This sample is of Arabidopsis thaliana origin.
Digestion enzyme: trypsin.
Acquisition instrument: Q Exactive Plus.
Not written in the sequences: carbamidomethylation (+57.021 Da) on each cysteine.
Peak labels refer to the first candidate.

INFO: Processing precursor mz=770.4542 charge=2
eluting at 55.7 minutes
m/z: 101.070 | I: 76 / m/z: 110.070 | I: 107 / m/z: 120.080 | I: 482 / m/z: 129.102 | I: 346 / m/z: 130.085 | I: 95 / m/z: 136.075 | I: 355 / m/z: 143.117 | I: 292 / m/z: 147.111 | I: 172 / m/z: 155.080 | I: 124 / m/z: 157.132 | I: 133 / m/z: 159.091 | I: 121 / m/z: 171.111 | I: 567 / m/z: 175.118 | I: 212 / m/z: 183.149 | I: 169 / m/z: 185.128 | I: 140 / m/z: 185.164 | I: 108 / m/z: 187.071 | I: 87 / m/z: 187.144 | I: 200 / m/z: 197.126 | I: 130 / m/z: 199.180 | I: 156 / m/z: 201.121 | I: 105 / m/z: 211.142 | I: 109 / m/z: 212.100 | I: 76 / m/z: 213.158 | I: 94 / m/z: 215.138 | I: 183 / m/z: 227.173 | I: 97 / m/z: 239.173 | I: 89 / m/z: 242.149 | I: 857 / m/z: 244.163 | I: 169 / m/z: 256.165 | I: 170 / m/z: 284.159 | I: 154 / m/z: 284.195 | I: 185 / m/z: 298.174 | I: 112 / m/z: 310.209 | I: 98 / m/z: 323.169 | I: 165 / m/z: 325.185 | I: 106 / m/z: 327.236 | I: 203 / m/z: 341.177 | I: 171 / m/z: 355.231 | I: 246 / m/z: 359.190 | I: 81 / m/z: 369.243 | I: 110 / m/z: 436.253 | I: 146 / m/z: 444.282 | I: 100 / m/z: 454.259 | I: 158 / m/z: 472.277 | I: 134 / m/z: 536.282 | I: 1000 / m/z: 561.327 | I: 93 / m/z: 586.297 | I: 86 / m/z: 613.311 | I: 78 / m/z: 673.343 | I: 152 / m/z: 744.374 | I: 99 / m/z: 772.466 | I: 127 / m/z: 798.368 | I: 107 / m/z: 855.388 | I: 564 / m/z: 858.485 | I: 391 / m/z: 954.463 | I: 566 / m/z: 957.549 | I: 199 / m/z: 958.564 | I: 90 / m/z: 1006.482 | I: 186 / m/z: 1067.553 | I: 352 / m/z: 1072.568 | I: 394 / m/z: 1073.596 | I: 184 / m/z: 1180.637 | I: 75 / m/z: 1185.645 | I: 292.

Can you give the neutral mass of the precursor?
1538.894 Da. Working: subtract the proton mass 1.00728 from the m/z, then multiply by 2.

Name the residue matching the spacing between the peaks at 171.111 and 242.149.
Measured gap 71.038 versus residue mass 71.037: a match to alanine (A).

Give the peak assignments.
129.102 → y1-H2O
130.085 → y1-NH3
143.117 → a2
147.111 → y1
171.111 → b2
242.149 → b3
256.165 → int. AAL
284.159 → int. VSP
298.174 → int. SPI
327.236 → y3-H2O
355.231 → b4
369.243 → int. AALL
561.327 → y5
858.485 → y8
957.549 → y9
1072.568 → y10
1185.645 → y11

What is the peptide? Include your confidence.
* VAALLDVSPITDVVK (very high, 99%)

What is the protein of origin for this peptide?
Electron transfer flavoprotein subunit alpha, mitochondrial (ETFA, Q9C6I6), residues 143 to 157.